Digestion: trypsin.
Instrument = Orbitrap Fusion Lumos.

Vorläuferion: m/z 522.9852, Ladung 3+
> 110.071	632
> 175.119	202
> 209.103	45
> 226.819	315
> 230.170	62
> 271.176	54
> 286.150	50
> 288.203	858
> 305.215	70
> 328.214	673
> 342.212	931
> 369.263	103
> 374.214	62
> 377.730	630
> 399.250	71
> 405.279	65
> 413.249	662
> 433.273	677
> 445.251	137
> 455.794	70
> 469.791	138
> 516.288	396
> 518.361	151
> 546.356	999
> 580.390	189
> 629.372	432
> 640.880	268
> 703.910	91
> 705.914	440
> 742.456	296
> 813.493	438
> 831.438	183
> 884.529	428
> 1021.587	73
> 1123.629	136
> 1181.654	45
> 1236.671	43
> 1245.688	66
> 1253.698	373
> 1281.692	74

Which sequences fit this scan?
(+304.21)-QLHAALLAAAQR (0.99)

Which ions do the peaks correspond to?
110.071: immonium H, 175.119: y1, 209.103: internal HA, 286.150: y2-NH3, 305.215: cleaved tag, 342.212: b3++, 374.214: y3, 377.730: b4++, 405.279: a1, 413.249: b5++, 433.273: b1, 445.251: y4, 469.791: b6++, 516.288: y5, 518.361: a2, 546.356: b2, 629.372: y6, 742.456: y7, 813.493: y8, 884.529: y9, 1021.587: y10

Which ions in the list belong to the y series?
y1, y3, y4, y5, y6, y7, y8, y9 and y10.